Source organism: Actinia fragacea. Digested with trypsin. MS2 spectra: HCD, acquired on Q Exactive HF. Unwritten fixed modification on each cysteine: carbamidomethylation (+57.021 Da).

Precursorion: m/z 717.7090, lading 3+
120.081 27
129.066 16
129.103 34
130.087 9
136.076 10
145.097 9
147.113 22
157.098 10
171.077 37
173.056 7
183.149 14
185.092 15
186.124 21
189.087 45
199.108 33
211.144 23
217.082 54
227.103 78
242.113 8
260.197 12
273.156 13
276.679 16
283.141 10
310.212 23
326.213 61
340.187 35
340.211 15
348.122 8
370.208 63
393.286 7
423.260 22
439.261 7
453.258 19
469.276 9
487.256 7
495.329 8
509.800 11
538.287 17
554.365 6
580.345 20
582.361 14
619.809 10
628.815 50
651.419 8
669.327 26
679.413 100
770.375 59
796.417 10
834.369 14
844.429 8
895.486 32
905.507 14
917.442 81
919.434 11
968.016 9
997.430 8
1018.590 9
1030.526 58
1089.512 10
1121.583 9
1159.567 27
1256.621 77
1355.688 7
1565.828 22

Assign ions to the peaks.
[(147.113, "y1"), (260.197, "y2"), (423.260, "y3"), (538.287, "y4"), (669.327, "y5"), (770.375, "y6"), (917.442, "y7"), (1030.526, "y8"), (1159.567, "y9"), (1256.621, "y10"), (628.815, "y10^2+"), (1355.688, "y11"), (1565.828, "y13"), (968.016, "y17^2+"), (217.082, "b2"), (796.417, "b8"), (895.486, "b9"), (1121.583, "b11"), (129.103, "y1-H2O"), (130.087, "y1-NH3"), (619.809, "y10-H2O^2+"), (189.087, "a2"), (157.098, "internal-PS-CO"), (183.149, "internal-PI-CO"), (185.092, "internal-PS"), (186.124, "internal-GK"), (199.108, "internal-PE-CO"), (211.144, "internal-PI"), (227.103, "internal-PE"), (242.113, "internal-PSG"), (273.156, "internal-SGK"), (310.212, "internal-PIV"), (340.187, "internal-PEL"), (348.122, "internal-TMD"), (370.208, "internal-PSGK"), (487.256, "internal-PELF"), (580.345, "internal-PSGKPI"), (120.081, "imm(F)"), (136.076, "imm(Y)")]

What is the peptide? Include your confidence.
TDPSGKPIVPELFTMDYIK
Probability: 99%
Lower-ranked matches: none

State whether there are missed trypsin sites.
Count: 0.

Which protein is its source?
Uncharacterized protein LOC116298229 (LOC116298229, A0A6P8I3P0, Actinia tenebrosa), residues 64 to 82.

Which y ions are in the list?
y1, y2, y3, y4, y5, y6, y7, y8, y9, y10, y11, y13 and y17.

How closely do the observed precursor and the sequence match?
theoretical_mz=717.7063; error=+3.8 ppm.